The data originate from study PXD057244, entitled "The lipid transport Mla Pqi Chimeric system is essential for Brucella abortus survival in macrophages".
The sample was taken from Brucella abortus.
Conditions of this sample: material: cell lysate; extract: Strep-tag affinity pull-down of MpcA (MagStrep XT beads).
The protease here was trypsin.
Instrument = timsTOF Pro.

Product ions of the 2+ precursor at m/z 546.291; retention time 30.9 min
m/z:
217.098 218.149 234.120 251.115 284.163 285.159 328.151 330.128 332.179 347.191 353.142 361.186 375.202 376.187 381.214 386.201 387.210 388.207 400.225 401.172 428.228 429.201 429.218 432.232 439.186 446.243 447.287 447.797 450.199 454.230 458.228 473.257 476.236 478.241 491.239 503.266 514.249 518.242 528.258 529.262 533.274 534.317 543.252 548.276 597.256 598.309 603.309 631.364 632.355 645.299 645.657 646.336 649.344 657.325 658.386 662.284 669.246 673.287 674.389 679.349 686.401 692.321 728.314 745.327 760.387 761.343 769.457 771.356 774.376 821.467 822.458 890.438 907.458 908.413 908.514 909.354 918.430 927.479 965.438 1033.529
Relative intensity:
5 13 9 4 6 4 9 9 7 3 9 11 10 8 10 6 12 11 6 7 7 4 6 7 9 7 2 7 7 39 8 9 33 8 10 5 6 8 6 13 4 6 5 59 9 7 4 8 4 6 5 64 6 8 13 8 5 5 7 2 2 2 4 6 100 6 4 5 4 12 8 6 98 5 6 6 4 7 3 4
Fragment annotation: [(218.149, "y2"), (347.191, "y3"), (476.236, "y4"), (646.336, "y6"), (760.387, "y7"), (907.458, "y8"), (454.230, "y8++"), (446.243, "b4"), (458.228, "y4-H2O"), (529.262, "y5-H2O"), (890.438, "y8-NH3"), (428.228, "b4-H2O"), (429.218, "b4-NH3"), (330.128, "internal AEE"), (361.186, "internal FNV"), (375.202, "internal LFN"), (429.201, "internal VAEE")]
Peptide matches:
* ALFNVAEEAK (confidence 0.99)
Modified residues: none; Calculated monoisotopic mass: 1090.5659 Da; Cleavages seen: 6 of 9; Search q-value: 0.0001; Protein match: D-amino acid oxidase family protein (BruAb2_0462, Q578Q0)